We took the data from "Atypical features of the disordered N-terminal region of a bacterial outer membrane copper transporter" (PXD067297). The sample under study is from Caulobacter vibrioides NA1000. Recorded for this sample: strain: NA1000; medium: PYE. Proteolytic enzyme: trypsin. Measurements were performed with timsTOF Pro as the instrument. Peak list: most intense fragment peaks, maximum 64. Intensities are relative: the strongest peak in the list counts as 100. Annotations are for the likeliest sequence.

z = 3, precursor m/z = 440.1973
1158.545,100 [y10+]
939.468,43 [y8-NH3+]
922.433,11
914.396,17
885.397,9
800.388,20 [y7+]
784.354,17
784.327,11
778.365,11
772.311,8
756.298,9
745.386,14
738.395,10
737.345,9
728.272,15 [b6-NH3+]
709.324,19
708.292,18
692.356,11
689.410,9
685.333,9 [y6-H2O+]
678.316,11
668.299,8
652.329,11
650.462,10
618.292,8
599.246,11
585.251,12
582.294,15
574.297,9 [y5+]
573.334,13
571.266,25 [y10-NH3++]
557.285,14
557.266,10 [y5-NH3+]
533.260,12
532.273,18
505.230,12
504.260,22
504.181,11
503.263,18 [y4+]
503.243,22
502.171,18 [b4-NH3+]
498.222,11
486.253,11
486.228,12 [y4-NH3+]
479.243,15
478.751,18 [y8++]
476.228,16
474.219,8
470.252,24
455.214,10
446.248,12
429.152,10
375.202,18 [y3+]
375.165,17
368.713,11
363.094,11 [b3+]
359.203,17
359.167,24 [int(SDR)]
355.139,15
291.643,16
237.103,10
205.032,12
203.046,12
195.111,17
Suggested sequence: C[+57.0215]SDRPEAQEAR
Probability correct: 0.99
Formula: C50H83N19O21S; Error: -2.3 ppm; Intensity explained: 36%; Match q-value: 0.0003; Species: Caulobacter vibrioides; Stretches of unproven order: S2-D3, P5-E6, E9-R11